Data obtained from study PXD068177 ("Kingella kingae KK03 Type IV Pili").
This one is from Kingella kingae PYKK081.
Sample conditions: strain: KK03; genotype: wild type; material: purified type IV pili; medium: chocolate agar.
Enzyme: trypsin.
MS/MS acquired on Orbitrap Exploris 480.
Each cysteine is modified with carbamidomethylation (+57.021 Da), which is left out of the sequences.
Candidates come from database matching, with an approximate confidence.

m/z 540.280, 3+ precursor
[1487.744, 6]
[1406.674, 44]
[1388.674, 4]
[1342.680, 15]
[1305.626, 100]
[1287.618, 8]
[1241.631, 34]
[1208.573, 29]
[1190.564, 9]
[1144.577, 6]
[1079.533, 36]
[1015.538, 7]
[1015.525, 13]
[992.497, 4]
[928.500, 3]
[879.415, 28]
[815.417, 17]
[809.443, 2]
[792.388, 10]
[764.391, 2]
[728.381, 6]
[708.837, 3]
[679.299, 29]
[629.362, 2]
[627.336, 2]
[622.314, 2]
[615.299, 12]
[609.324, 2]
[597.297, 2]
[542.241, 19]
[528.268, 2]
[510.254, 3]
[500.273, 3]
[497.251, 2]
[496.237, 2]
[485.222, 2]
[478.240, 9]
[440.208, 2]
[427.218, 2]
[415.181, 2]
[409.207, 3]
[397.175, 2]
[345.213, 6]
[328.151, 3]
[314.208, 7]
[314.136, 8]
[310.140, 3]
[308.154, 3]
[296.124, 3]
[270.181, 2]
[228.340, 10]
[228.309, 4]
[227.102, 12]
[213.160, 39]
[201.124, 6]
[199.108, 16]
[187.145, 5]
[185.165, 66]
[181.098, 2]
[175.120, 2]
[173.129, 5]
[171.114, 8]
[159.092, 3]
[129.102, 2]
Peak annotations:
* 171.114 = internal-TP-CO
* 173.129 = internal-VT-CO
* 175.120 = y1
* 181.098 = internal-TP-H2O
* 185.165 = a2
* 199.108 = internal-TP
* 201.124 = internal-VT
* 213.160 = b2
* 227.102 = internal-PE
* 296.124 = internal-PES-H2O
* 310.140 = internal-TPE-H2O
* 314.136 = internal-PES
* 314.208 = b3
* 328.151 = internal-TPE
* 415.181 = internal-TPES
* 427.218 = internal-VTPE
* 440.208 = y7++
* 478.240 = y4-CH4SO
* 485.222 = y3
* 542.241 = y4
* 609.324 = b6-H2O
* 615.299 = y5-CH4SO
* 627.336 = b6
* 679.299 = y5
* 728.381 = y6-CH4SO
* 792.388 = y6
* 809.443 = b8-H2O
* 815.417 = y7-CH4SO
* 879.415 = y7
* 928.500 = y8-CH4SO
* 992.497 = y8
* 1015.538 = y9-CH4SO
* 1079.533 = y9
* 1144.577 = y10-CH4SO
* 1190.564 = y10-H2O
* 1208.573 = y10
* 1241.631 = y11-CH4SO
* 1287.618 = y11-H2O
* 1305.626 = y11
* 1342.680 = y12-CH4SO
* 1388.674 = y12-H2O
* 1406.674 = y12
* 1487.744 = y13-H2O
Suggested sequence: IVTPESLSLHGM(+15.99)YR
Confidence: 0.99
Not ruled out: n/a
Mods: oxidation on M12 | Theoretical neutral mass: 1617.8185 Da | Cleavages seen: 11 of 13 | Source protein: Outer membrane protein NMB0088 (NCTC10529_00074, A0AAX2J1U1) | Location: 291-304 | Taxon: Kingella kingae | Order not fixed by the main ion series: I1-V2, M12-Y13